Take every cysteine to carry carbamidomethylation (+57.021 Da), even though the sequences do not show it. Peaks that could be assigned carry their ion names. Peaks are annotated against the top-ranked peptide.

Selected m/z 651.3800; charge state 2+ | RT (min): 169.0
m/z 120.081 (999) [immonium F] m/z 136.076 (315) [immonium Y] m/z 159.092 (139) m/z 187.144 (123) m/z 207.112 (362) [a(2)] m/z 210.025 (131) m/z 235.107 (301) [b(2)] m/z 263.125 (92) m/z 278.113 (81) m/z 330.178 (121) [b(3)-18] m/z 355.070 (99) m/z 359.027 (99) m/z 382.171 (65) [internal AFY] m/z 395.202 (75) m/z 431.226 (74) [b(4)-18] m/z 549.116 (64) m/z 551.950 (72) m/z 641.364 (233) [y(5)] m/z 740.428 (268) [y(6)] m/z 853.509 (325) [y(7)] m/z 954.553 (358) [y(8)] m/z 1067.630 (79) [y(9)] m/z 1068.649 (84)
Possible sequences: {"FSLTLVAFYLK": "99%"}
Mods: none | Molecular formula: C66H100N12O15 | Calculated monoisotopic mass: 1300.7431 Da | Mass error: +1.8 ppm | Intensity explained: 77% | Backbone bonds with an ion: 5 of 10 | Order not fixed by the main ion series: F1-S2, A7-K11

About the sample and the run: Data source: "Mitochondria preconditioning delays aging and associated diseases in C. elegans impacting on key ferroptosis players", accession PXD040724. Taxon: Caenorhabditis elegans. The study asks whether mild iron depletion, through frataxin silencing or the iron chelator bipyridine, protects C. elegans against hypoxia-, age- and proteotoxicity-induced neuromuscular decline, possibly by counteracting ferroptosis. Proteomics of worm lysates was used to examine the mechanism. Digestion protease: trypsin. Instrument: Q Exactive.